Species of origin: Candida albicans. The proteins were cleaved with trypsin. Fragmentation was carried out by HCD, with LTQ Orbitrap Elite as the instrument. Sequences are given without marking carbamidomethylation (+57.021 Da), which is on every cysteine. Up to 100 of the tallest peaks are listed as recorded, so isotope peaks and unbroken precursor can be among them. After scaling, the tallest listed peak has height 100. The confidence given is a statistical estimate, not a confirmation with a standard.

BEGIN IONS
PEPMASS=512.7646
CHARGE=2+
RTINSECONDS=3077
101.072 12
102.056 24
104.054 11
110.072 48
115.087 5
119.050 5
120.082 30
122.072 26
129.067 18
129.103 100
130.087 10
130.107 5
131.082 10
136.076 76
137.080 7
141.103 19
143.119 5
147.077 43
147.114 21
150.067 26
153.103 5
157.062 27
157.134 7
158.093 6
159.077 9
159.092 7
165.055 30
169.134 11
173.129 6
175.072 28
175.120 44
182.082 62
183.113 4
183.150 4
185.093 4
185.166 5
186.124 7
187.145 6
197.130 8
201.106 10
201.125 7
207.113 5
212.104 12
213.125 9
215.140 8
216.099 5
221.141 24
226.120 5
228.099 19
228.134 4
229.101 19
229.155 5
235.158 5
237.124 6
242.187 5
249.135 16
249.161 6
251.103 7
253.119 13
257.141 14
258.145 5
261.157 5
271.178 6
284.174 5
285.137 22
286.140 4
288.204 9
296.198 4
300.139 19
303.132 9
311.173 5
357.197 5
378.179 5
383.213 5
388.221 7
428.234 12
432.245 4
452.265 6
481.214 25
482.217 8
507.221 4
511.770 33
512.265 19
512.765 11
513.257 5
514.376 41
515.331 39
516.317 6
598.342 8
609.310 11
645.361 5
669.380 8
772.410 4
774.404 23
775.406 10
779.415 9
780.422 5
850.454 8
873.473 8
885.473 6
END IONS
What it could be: {"SSAGLKPMAY": "very strong, 99%"}
Modifications: none; Chemical formula: C45H73N11O14S; Calculated monoisotopic mass: 1023.5059 Da; Cleavages seen: 7 of 9; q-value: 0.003; From protein: Mitochondrial import inner membrane translocase subunit TIM23 (TIM23, Q59YG5); Taxon: Candida albicans; Observed mass: 1023.515 Da; Cleavage: one end was not made by the enzyme
Fragment assignments: 104.054 (M immonium), 136.076 (Y immonium), 137.080 (Y immonium isotope), 147.077 (a2), 157.062 (b2-18), 175.072 (b2), 182.082 (y1), 216.099 (SAG internal), 228.099 (b3-18), 253.119 (y2), 300.139 (PMA internal), 303.132 (b4), 357.197 (KPM internal), 428.234 (KPMA internal), 481.214 (y4), 482.217 (y4 isotope), 512.765 (prec(2+)), 609.310 (y5), 772.410 (b8), 779.415 (y7), 780.422 (y7 isotope), 850.454 (y8)